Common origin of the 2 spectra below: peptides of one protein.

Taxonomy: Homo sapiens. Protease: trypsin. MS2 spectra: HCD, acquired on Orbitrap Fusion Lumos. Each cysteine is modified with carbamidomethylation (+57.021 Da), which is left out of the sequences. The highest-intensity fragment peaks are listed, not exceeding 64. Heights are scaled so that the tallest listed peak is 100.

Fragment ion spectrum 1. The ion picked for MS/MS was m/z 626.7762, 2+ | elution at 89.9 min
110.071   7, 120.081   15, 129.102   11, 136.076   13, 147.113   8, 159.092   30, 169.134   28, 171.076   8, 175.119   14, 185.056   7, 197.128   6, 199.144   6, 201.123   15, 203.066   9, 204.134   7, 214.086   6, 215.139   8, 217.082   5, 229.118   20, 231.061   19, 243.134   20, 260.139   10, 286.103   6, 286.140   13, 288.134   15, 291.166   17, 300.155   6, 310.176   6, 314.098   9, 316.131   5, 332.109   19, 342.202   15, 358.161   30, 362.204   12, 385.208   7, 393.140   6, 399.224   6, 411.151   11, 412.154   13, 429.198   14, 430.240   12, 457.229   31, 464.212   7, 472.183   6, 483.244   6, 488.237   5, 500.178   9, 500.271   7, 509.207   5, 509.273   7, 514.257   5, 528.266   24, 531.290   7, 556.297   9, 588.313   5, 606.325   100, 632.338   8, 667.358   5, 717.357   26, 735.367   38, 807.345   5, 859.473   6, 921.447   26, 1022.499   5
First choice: DDTWEPFASGK, 0.99
Matched peaks:
120.081: imm. F
129.102: y1-H2O
147.113: y1
159.092: imm. W
203.066: a2
204.134: y2
217.082: int(DT)
231.061: b2
260.139: int(TW-CO)
288.134: int(TW)
291.166: y3
314.098: b3-H2O
316.131: int(WE)
332.109: b3
362.204: y4
500.178: b4-H2O
509.273: y5
588.313: y6-H2O
606.325: y6
717.357: y7-H2O
735.367: y7
921.447: y8
1022.499: y9

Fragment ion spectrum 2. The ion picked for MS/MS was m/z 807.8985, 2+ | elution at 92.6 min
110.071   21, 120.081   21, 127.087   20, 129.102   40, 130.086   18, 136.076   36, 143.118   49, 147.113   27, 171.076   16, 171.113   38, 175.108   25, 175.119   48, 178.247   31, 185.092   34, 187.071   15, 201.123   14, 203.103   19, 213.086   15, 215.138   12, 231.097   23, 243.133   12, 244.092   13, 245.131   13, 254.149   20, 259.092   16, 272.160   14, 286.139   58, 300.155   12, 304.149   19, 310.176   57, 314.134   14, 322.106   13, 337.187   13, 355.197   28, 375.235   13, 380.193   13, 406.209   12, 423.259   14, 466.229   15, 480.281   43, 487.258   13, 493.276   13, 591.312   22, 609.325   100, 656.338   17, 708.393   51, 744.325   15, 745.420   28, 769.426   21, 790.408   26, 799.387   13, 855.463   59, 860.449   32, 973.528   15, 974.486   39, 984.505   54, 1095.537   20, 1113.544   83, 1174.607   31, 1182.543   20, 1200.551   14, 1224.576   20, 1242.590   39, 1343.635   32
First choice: GLTTEEEFVEGIYK, 0.99
Matched peaks:
120.081: imm. F
129.102: y1-H2O
130.086: y1-NH3
136.076: imm. Y
143.118: a2
147.113: y1
171.113: b2
175.108: int(TT-CO)
185.092: int(TT-H2O)
187.071: int(EG)
203.103: int(TT)
213.086: int(TE-H2O)
215.138: int(LT)
231.097: int(TE)
254.149: b3-H2O
259.092: int(EE)
272.160: b3
286.139: int(VEG)
300.155: int(EGI)
310.176: y2
355.197: b4-H2O
423.259: y3
480.281: y4
591.312: y5-H2O
609.325: y5
708.393: y6
799.387: precursor-NH3²⁺
855.463: y7
984.505: y8
1095.537: y9-H2O
1113.544: y9
1224.576: y10-H2O
1242.590: y10
1343.635: y11

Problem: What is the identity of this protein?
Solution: Transthyretin (TTR, P02766).

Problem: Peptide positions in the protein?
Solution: DDTWEPFASGK (58-68), GLTTEEEFVEGIYK (77-90).

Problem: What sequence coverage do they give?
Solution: 25 of the 147 residues, or 17%.